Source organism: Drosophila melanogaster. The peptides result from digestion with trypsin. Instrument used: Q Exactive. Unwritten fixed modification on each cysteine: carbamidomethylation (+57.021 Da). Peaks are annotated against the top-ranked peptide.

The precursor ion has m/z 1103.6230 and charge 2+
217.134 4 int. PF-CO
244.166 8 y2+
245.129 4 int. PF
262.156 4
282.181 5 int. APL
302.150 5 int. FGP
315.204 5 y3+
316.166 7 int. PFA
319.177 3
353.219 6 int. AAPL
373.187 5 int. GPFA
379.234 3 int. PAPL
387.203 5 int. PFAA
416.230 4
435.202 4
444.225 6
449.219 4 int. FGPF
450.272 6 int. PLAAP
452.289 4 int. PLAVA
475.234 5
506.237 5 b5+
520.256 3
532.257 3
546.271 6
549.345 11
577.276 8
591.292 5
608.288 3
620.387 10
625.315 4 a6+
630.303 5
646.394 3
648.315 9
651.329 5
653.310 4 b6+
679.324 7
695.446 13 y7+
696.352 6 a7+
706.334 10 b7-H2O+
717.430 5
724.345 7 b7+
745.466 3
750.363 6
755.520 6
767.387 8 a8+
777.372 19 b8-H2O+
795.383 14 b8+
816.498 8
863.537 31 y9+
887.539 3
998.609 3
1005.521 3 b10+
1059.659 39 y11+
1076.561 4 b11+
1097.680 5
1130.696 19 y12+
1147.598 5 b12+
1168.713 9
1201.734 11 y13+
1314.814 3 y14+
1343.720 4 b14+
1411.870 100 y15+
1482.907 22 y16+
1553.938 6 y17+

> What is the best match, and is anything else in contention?
1) FGFGPFAAPLAAPVPAPLAVAPK	near certain, 99%

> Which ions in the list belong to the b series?
b5, b6, b7, b8, b10, b11, b12 and b14.

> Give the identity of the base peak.
m/z 1411.870 is labelled y15+, which refers to the last 15 residues (PLAAPVPAPLAVAPK), charge 1+.

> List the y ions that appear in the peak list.
y2, y3, y7, y9, y11, y12, y13, y14, y15, y16 and y17.

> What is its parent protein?
RE26528p (BcDNA:RE26528, Q8SWS3), residues 151 to 173.